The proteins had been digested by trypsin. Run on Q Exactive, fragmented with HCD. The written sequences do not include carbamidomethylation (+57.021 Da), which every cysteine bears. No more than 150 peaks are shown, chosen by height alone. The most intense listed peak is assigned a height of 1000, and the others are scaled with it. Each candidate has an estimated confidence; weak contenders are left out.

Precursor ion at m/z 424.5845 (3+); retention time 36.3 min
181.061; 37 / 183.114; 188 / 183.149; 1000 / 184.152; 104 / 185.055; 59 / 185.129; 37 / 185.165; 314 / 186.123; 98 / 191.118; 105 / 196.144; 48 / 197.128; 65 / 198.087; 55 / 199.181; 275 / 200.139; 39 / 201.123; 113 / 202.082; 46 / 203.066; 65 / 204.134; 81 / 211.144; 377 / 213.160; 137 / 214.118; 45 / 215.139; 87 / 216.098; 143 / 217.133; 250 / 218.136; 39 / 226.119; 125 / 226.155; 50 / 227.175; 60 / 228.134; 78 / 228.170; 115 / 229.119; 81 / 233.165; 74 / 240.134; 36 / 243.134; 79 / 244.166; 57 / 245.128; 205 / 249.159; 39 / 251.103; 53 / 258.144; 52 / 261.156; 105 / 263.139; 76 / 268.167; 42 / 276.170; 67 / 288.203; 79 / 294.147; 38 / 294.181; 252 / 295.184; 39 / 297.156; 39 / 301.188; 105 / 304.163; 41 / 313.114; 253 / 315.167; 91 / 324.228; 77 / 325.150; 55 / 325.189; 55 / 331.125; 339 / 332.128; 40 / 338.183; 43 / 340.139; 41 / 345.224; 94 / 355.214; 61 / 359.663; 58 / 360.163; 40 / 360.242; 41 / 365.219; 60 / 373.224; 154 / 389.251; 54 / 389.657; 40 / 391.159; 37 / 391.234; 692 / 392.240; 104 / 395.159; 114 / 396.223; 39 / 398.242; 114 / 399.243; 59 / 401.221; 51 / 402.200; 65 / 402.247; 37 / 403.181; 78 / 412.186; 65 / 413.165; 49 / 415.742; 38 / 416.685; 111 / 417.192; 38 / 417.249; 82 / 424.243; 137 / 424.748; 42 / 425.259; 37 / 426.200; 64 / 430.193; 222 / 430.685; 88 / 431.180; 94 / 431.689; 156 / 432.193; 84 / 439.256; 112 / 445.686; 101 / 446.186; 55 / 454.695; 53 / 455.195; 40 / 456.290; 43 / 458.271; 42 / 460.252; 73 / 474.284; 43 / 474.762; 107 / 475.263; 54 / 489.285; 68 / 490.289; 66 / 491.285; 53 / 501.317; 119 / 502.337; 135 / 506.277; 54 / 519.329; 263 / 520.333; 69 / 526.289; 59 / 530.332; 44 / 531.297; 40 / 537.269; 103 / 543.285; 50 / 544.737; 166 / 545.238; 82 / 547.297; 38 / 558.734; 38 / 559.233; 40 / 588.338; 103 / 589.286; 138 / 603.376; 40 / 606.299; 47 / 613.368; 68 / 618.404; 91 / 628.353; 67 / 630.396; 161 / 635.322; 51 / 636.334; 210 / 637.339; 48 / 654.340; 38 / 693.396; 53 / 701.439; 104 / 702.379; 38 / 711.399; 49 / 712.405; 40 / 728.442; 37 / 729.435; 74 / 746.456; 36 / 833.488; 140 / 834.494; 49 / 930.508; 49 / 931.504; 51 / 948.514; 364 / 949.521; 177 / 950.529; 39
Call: PIIN[Deamidated]SQVKPFK
Est. probability: 99%
Mods: deamidation on N4; Molecular formula: C60H98N14O16; Theoretical neutral mass: 1270.7285 Da; Intensity explained: 42%; Bonds covered: 8 of 10; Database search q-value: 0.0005; Order not shown by the fragments: P1-I2, F10-K11
Assignments: a2+ 183.149, y3+ 391.234, b2+ 211.144, y8+ 948.514, int(N[Deamidated]SQ) 331.125, y4+ 519.329, int(N[Deamidated]SQ-H2O) 313.114, y2+ 294.181, int(N[Deamidated]SQV) 430.193, b6-H2O+ 636.334, y8+ 13C 949.521, y3-H2O+ 373.224, y7+ 833.488, y4-H2O+ 501.317, b4+ 439.256, y8++ 474.762, y5-NH3++ 301.188, y3+ 13C 392.240, a2+ 13C 184.152, int(SQV) 315.167, y7++ 417.249, b3+ 324.228, y6-NH3+ 729.435, y4+ 13C 520.333, y2-H2O+ 276.170, y6-NH3++ 365.219, b5+ 526.289, y8++ 13C 475.263, y8-H2O+ 13C 931.504, y8-H2O+ 930.508, y7+ 13C 834.494, b6-H2O+ 13C 637.339, int(N[Deamidated]SQ) 13C 332.128, y8+ 13C2 950.529, y2+ 13C 295.184, int(SQV-H2O) 297.156, b6+ 654.340, y6+ 746.456